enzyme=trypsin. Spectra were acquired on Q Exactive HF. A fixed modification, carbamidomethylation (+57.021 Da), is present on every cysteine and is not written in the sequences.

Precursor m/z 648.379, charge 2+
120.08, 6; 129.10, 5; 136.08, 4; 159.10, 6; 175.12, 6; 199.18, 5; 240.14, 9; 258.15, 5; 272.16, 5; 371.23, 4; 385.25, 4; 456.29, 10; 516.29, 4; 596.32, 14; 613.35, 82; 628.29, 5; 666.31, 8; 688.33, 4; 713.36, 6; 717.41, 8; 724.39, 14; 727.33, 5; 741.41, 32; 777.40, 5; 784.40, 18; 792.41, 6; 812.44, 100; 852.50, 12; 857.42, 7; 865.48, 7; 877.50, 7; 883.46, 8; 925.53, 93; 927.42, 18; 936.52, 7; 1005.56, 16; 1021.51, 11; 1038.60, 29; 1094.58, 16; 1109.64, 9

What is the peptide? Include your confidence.
VSALLAQPPRPF
Probability correct: 0.99

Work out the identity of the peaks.
F immonium 120.08; b(3)-H2O+ 240.14; b(3)+ 258.15; internal SAL 272.16; b(4)+ 371.23; internal SALL 385.25; y(4)+ 516.29; y(5)-NH3+ 596.32; y(5)+ 613.35; y(6)-NH3+ 724.39; y(6)+ 741.41; y(7)+ 812.44; b(9)+ 877.50; y(8)+ 925.53; y(9)+ 1038.60; y(10)+ 1109.64

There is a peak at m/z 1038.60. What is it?
Peak m/z 1038.60 -> y(9)+: the last 9 residues (LLAQPPRPF), charge 1+.

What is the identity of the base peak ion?
The signal at m/z 812.44 corresponds to y(7)+, namely the last 7 residues (AQPPRPF), charge 1+.